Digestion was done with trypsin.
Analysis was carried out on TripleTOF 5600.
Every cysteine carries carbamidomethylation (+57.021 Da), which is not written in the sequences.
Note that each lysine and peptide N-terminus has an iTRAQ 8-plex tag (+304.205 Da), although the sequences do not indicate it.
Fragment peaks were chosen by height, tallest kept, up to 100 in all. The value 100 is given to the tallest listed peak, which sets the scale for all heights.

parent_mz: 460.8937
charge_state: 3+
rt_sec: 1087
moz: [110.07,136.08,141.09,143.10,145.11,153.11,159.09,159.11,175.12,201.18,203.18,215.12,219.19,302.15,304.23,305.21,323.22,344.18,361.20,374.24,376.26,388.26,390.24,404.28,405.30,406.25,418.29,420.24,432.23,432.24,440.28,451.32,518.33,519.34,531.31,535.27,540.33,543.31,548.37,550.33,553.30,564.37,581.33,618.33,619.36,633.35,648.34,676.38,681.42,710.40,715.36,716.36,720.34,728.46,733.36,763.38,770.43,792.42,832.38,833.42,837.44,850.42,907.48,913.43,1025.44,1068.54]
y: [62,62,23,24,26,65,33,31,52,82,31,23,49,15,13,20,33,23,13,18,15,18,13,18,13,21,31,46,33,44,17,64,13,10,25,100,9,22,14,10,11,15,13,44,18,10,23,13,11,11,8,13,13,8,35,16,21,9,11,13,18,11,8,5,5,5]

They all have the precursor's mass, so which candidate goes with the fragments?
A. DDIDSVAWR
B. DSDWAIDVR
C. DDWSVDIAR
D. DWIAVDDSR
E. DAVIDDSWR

Option A: DDIDSVAWR. Matched b and y ion counts: 11 for A, 2 for B, 3 for C, 2 for D and 3 for E.

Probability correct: 0.99
Annotated peaks: imm W (159.09) | y1 (175.12) | y2-NH3 (344.18) | y2 (361.20) | b1 (420.24) | y3 (432.24) | y4 (531.31) | b2 (535.27) | y5 (618.33) | b3 (648.34) | y6-H2O (715.36) | y6 (733.36) | b4 (763.38) | b5 (850.42)